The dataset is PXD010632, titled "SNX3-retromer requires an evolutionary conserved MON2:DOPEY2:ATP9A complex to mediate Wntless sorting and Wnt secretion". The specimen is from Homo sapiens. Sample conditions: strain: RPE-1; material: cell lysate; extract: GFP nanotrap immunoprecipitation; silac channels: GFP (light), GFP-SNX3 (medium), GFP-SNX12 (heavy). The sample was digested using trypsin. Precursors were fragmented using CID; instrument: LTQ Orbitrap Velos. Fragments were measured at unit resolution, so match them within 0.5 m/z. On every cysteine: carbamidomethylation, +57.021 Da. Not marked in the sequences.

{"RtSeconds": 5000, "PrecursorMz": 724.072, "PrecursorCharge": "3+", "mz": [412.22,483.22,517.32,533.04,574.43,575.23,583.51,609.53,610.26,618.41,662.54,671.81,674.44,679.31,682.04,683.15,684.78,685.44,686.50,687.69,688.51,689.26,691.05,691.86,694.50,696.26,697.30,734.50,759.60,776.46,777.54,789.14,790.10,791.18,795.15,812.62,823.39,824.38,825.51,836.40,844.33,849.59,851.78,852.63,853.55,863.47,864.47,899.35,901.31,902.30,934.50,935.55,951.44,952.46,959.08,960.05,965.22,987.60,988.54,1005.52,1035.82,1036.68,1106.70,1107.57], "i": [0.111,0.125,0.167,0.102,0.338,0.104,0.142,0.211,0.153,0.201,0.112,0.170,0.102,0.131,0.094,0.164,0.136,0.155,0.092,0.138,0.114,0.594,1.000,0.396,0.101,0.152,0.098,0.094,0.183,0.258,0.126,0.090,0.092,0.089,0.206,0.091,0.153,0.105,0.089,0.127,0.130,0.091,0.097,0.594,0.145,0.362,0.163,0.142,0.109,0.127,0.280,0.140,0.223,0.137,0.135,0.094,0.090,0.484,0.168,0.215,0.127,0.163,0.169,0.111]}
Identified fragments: 517.32 = y4, 618.41 = y5, 776.46 = y7, 863.47 = y8, 934.50 = y9, 1005.52 = y10, 674.44 = y13 2+, 759.60 = y15 2+, 795.15 = y16 2+, 852.63 = y17 2+, 959.08 = y19 2+, 987.60 = y20 2+, 691.05 = y21 3+, 823.39 = b9, 951.44 = b10, 533.04 = b11 2+, 583.51 = b12 2+, 574.43 = b12-H2O 2+, 777.54 = y7 iso1, 824.38 = b9 iso1, 864.47 = y8 iso1, 935.55 = y9 iso1, 952.46 = b10 iso1
What it could be:
1. VPGNVDAAVQLTAASGTTPVR(+10.01)K(+8.01) [99%]
Monoisotopic mass: 2169.1872 Da
Intensity explained: 50%
Backbone bonds with an ion: 15 of 21
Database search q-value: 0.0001
Protein match: Sacsin (SACS, Q9NZJ4)
Location: 604-625
Species: Homo sapiens
Residues whose order the peaks leave open: N4-V5, A8-V9, G16-T17, P19-K22